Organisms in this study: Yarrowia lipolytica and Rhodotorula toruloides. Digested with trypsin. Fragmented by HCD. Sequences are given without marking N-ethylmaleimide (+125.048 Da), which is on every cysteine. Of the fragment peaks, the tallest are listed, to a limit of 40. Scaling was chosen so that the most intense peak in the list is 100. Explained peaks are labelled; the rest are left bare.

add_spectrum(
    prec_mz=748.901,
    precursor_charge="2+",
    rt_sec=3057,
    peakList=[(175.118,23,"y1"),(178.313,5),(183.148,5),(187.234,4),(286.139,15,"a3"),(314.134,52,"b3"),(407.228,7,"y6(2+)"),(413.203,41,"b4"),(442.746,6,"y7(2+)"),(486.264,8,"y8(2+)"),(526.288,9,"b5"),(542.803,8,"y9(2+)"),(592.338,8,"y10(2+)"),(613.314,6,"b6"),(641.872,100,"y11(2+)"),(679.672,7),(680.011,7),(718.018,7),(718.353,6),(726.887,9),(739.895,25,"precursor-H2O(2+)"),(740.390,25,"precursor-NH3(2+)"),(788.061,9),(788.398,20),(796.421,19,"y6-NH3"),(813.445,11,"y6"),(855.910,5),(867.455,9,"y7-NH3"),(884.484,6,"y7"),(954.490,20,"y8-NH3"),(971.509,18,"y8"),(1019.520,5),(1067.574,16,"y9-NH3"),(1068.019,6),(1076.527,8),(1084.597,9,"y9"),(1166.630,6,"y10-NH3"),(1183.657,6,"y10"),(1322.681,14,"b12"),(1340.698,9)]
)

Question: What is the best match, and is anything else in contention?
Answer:
  (ac)-GDVVISAPTFHRR: 0.99

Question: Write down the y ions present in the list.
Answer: y1, y6, y7, y8, y9, y10 and y11.

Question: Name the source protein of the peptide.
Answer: FACT complex subunit (RHTO0S_18e02564g, A0A061BF29, Rhodotorula toruloides), residues 2 to 14; the same sequence is also encoded elsewhere (other genes: 1).

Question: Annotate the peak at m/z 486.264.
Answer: m/z 486.264 is y8(2+): the last 8 residues (SAPTFHRR), charge 2+.

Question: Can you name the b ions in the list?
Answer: b3, b4, b5, b6 and b12.